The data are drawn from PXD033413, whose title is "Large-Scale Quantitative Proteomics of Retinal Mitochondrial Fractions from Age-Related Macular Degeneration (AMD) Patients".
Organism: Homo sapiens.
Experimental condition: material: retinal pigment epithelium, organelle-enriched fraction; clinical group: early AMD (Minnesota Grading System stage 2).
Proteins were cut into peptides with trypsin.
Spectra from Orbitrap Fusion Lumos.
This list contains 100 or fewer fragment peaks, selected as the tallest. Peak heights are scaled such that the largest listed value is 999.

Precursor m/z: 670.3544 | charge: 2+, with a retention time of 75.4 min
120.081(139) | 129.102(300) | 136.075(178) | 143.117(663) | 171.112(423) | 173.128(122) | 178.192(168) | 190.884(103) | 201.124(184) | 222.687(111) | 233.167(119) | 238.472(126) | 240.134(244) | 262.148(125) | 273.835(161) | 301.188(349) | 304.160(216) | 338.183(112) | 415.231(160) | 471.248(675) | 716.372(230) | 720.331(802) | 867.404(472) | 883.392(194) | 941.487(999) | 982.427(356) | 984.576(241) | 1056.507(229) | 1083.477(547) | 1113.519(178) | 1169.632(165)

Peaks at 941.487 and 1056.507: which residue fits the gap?
The match is aspartate (D): gap 115.020, residue mass 115.027.

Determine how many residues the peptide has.
It has 13 residues.

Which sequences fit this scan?
AVLDPQGLMNPGK
P(correct): 99%
Other contenders: nothing close

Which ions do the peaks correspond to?
301.188 = y3 | 415.231 = y4 | 716.372 = y7 | 941.487 = y9 | 471.248 = y9²⁺ | 1056.507 = y10 | 171.112 = b2 | 129.102 = y1-H2O | 143.117 = a2
Another precursor seems to contribute: GTVTDFPGFDER (2+), giving 304.160 = y2 | 720.331 = y6 | 867.404 = y7 | 982.427 = y8 | 1083.477 = y9